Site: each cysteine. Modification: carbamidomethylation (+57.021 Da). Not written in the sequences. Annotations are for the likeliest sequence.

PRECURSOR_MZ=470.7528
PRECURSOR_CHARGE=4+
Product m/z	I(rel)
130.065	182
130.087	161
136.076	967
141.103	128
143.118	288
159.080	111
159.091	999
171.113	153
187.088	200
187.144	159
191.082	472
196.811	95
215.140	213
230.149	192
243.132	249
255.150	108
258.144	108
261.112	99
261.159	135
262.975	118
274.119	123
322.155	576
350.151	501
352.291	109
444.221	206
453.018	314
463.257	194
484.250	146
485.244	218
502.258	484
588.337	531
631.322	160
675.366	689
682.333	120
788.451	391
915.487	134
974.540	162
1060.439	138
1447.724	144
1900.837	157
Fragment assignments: 130.087 y(1)-NH3+ | 159.091 immonium W | 230.149 b(2)+ | 258.144 int. SGL | 444.221 int. SGLW | 484.250 b(5)-H2O+ | 502.258 b(5)+ | 588.337 y(5)+ | 631.322 b(6)-H2O+ | 675.366 y(6)+ | 788.451 y(7)+ | 974.540 y(8)+
Match: KTGNTFSGLWISPDTKK (high)
Elemental formula: C85H134N22O26
Calculated monoisotopic mass: 1878.9840 Da
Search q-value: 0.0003
Source protein: Uncharacterized protein (SAMN05444388_11390, A0A1M5UBV6)
Species: Flavobacterium johnsoniae
Precursor neutral mass: 1878.982 Da

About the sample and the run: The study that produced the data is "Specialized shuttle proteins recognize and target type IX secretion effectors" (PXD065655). The sample was obtained from Flavobacterium johnsoniae. Cells cross-linked with DSSO, lysed in DDM, anti-GFP agarose pull-down, short SDS-PAGE stacking, in-gel trypsin digest; nanoLC C18 50 cm, Q Exactive Plus, data-dependent top-10 HCD, label-free quantification. Enzymatic digestion was performed using trypsin. The experiment used Q Exactive Plus as its mass spectrometer. Fragments with a clear isotope pattern were recalculated as singly charged ions.